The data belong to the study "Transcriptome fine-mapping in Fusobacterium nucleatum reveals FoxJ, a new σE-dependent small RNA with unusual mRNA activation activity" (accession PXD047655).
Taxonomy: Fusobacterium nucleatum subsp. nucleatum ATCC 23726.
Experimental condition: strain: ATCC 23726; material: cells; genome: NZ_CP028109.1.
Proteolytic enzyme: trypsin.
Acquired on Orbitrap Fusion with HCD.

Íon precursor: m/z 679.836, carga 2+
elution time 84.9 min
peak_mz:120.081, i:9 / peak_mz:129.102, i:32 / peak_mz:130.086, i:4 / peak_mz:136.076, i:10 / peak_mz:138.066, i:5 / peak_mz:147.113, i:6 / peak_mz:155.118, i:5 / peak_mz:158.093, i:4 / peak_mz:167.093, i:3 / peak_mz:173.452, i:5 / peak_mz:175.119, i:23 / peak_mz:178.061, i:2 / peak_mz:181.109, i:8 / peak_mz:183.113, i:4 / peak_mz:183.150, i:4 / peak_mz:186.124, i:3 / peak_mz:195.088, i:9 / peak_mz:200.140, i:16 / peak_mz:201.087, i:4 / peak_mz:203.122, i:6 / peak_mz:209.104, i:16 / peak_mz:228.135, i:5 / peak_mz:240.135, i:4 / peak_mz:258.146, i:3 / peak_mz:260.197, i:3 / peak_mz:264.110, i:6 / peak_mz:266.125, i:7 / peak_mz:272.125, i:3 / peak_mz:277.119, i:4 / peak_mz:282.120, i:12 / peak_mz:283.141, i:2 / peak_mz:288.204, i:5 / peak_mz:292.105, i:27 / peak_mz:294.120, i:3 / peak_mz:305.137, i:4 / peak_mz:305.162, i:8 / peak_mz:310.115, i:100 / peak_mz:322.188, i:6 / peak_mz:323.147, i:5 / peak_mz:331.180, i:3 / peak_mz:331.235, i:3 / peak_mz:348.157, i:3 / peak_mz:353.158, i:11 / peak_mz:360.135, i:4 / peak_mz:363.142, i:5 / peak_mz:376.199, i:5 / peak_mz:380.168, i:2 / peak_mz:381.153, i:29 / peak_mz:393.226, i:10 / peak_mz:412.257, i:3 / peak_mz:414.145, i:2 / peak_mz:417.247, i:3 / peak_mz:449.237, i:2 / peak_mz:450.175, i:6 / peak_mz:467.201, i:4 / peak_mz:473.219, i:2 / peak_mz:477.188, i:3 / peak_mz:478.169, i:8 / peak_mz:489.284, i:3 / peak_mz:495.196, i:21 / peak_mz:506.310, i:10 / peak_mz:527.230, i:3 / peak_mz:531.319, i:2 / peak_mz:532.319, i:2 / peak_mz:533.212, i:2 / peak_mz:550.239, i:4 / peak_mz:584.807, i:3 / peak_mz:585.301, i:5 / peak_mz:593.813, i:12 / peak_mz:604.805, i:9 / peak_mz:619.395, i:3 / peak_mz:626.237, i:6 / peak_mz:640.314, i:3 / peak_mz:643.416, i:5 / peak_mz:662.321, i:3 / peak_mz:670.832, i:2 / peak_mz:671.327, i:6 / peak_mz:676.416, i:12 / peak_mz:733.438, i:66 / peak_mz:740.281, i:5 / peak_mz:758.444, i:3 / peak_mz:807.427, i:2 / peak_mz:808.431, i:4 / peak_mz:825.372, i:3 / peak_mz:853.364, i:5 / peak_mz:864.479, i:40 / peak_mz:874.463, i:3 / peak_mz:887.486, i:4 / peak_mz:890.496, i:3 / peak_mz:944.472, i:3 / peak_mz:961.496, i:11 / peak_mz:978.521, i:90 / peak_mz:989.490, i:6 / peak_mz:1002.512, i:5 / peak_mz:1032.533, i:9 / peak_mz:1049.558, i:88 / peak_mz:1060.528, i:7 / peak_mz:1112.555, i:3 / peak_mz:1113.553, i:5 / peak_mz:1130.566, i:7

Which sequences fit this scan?
DGHANMGGILAFR (prob. 0.99)

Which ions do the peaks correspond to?
m/z 120.081: Imm-F
m/z 158.093: y1-NH3+
m/z 167.093: GH-CO internal
m/z 175.119: y1+
m/z 181.109: HA-CO internal
m/z 195.088: GH internal
m/z 209.104: HA internal
m/z 228.135: GGI internal
m/z 266.125: GHA internal
m/z 282.120: a3+
m/z 292.105: b3-H2O+
m/z 305.162: y2-NH3+
m/z 310.115: b3+
m/z 322.188: y2+
m/z 323.147: HAN internal
m/z 353.158: a4+
m/z 360.135: NMGG internal
m/z 363.142: b4-H2O+
m/z 376.199: y3-NH3+
m/z 380.168: GHAN internal
m/z 381.153: b4+
m/z 393.226: y3+
m/z 467.201: a5+
m/z 477.188: b5-H2O+
m/z 478.169: b5-NH3+
m/z 489.284: y4-NH3+
m/z 495.196: b5+
m/z 506.310: y4+
m/z 585.301: y11-NH3++
m/z 593.813: y11++
m/z 619.395: y5+
m/z 626.237: b6+
m/z 670.832: prec-H2O++
m/z 671.327: prec-NH3++
m/z 676.416: y6+
m/z 733.438: y7+
m/z 740.281: b8+
m/z 825.372: a9+
m/z 853.364: b9+
m/z 864.479: y8+
m/z 961.496: y9-NH3+
m/z 978.521: y9+
m/z 1032.533: y10-NH3+
m/z 1049.558: y10+

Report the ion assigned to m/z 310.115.
The peak at m/z 310.115 is assigned to b3+, which represents the first 3 residues (DGH), charge 1+.

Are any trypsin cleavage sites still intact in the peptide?
No, none.

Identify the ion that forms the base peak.
At m/z 310.115: b3+, corresponding to the first 3 residues (DGH), charge 1+.

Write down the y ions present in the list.
y1, y2, y3, y4, y5, y6, y7, y8, y9, y10 and y11.